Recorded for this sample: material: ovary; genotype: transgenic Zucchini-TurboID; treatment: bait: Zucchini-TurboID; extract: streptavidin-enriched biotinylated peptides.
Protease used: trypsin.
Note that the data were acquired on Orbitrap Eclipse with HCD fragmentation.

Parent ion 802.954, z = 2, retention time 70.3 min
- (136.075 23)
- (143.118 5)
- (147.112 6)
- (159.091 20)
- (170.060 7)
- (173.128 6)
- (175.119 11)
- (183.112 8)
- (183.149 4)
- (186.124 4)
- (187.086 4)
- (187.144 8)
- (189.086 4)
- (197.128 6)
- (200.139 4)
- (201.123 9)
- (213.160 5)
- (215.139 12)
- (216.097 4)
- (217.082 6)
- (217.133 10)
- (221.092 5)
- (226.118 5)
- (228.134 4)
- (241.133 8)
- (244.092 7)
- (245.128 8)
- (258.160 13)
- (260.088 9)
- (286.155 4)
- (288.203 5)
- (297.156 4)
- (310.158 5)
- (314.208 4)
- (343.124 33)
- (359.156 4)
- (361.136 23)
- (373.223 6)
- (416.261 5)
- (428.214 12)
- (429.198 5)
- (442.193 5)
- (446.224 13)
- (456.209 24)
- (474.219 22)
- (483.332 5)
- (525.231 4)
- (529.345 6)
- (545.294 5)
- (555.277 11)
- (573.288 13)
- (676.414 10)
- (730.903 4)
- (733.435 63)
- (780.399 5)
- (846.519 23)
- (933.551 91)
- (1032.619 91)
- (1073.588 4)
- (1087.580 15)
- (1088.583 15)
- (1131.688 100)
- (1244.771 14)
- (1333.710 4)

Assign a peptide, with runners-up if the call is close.
* SGDTIVVSLGFLQIR 99%

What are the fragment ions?
175.119 = y1, 288.203 = y2, 416.261 = y3, 529.345 = y4, 676.414 = y5, 733.435 = y6, 846.519 = y7, 933.551 = y8, 1032.619 = y9, 1131.688 = y10, 1244.771 = y11, 260.088 = b3, 361.136 = b4, 474.219 = b5, 573.288 = b6, 343.124 = b4-H2O, 456.209 = b5-H2O, 555.277 = b6-H2O, 446.224 = a5, 545.294 = a6, 173.128 = int SL-CO, 183.112 = int SL-H2O, 187.144 = int TI-CO, 189.086 = int DT-CO, 197.128 = int TI-H2O, 201.123 = int SL, 213.160 = int IV, 215.139 = int TI, 217.082 = int DT, 314.208 = int TIV

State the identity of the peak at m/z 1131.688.
The signal at m/z 1131.688 corresponds to y10, namely the last 10 residues (VVSLGFLQIR), charge 1+.

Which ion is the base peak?
mz=1131.688; ion=y10; description=the last 10 residues (VVSLGFLQIR), charge 1+

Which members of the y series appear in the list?
y1, y2, y3, y4, y5, y6, y7, y8, y9, y10 and y11.

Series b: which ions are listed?
b3, b4, b5 and b6.